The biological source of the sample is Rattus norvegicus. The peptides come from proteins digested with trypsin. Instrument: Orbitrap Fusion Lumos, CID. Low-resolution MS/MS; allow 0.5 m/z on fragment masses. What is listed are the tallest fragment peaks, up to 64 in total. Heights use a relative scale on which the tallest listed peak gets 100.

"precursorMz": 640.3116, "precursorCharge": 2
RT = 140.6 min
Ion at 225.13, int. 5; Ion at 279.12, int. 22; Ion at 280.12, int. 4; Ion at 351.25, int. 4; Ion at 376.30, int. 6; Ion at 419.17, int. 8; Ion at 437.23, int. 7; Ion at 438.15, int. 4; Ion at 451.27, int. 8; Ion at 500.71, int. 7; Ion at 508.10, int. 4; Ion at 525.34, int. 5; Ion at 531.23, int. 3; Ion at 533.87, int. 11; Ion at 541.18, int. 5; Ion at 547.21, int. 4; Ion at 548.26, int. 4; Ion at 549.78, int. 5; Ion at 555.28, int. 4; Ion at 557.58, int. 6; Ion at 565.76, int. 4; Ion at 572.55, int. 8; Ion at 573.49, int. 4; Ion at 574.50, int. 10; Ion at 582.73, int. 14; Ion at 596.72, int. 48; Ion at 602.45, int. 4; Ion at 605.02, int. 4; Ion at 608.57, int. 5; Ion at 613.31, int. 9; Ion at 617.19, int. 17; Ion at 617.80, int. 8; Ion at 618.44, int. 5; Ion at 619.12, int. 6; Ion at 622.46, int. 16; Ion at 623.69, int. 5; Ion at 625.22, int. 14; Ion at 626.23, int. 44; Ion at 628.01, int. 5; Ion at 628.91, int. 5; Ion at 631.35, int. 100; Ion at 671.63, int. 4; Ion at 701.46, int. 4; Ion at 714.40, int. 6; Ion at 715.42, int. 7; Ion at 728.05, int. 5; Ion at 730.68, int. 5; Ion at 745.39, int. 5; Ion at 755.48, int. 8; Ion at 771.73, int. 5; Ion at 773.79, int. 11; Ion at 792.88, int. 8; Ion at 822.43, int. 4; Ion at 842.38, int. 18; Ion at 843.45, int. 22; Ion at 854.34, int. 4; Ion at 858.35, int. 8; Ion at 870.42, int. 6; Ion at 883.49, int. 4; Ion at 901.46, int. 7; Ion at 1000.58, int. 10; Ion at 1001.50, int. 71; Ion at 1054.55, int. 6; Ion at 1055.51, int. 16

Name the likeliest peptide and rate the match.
{"(tmt)-FHDTSSPLM(ox)": "85%"}

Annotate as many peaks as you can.
y2 = 279.12 | y3 = 376.30 | precursor-H2O++ = 631.35 | b7 = 1001.50

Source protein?
Epidermal growth factor receptor substrate 15-like 1 (Eps15l1, A0A8I6A726), residues 103 to 111.